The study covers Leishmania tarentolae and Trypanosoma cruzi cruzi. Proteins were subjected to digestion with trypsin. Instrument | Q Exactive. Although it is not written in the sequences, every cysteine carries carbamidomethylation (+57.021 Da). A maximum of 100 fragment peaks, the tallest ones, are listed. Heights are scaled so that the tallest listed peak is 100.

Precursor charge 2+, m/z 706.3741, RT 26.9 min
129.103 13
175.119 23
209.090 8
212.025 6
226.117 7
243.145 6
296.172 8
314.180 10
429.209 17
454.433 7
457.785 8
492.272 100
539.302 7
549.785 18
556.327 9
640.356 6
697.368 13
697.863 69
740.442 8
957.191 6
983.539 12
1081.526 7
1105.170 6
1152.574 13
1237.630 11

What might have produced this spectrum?
NKAN[Deamidated]GGEALPQRR, 99%

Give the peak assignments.
| m/z | ion |
|---|---|
| 175.119 | y1 |
| 556.327 | y4 |
| 983.539 | y9 |
| 492.272 | y9++ |
| 549.785 | y10++ |
| 243.145 | b2 |
| 314.180 | b3 |
| 429.209 | b4 |
| 1081.526 | b11 |
| 1237.630 | b12 |
| 539.302 | y4-NH3 |
| 1152.574 | y11-NH3 |
| 226.117 | b2-NH3 |
| 296.172 | b3-H2O |
| 697.368 | prec-H2O++ |
| 697.863 | prec-NH3++ |